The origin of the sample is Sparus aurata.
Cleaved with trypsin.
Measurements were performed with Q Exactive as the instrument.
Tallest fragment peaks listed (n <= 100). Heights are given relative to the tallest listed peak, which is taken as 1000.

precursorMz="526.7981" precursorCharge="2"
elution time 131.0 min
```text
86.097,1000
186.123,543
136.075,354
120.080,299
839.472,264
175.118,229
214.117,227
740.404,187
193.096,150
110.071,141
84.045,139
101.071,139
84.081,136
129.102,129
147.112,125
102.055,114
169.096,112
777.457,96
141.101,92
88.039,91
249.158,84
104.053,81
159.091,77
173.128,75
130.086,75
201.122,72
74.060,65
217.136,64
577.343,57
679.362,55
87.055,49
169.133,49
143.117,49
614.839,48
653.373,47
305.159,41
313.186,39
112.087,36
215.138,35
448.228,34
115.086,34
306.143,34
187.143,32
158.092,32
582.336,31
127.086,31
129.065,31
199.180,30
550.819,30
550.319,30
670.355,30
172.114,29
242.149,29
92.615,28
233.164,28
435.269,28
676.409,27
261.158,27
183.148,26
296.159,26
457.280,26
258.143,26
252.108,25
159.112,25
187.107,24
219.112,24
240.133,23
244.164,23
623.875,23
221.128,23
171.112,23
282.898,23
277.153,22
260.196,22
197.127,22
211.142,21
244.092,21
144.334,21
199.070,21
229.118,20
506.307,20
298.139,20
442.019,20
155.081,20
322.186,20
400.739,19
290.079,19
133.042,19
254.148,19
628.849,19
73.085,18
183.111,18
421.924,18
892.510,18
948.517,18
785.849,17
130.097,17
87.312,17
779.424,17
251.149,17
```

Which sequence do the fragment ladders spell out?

Precursor m/z 526.7981 at 2+ works out to 1051.582 Da neutral mass.

Reading the y ions from the C-terminus, with water plus a proton (19.018) as the start:
y1 175.118: +156.100 = R
y2 322.186: +147.068 = F
y3 435.269: +113.083 = L/I
y4 582.336: +147.067 = F
y5 653.373: +71.037 = A
y6 740.404: +87.031 = S
y7 839.472: +99.068 = V
Intact peptide (MH+) less the final y ion: 213.12 = possibly G + R, or N + V

b-ion ladder, read starting at the N-terminus, from a single proton (1.007):
b2 214.117: +213.110 = possibly G + R, or N + V
b3 313.186: +99.069 = V

So far the sequence reads (213.110 Da)VSAFLFR, with masses in place of the unread parts. Mass does not tell L from I, so L stands for either.

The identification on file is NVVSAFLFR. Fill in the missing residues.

The gap of 213.110 is NV, calculated 213.111.
Whole peptide: calculated 1051.581 Da, measured 1051.582.

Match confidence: 99%
Annotation: 86.097 [Imm-L/I] | 87.055 [a1] | 112.087 [Imm-R-NH3] | 120.080 [Imm-F] | 158.092 [y1-NH3] | 159.112 [int. VS-CO] | 169.096 [int. VS-H2O] | 175.118 [y1] | 186.123 [a2] | 187.107 [int. VS] | 214.117 [b2] | 219.112 [int. AF] | 233.164 [int. FL-CO] | 240.133 [int. VSA-H2O] | 258.143 [int. VSA] | 261.158 [int. FL] | 296.159 [b3-NH3] | 305.159 [y2-NH3] | 306.143 [int. SAF] | 313.186 [b3] | 322.186 [y2] | 435.269 [y3] | 582.336 [y4] | 653.373 [y5] | 740.404 [y6] | 839.472 [y7]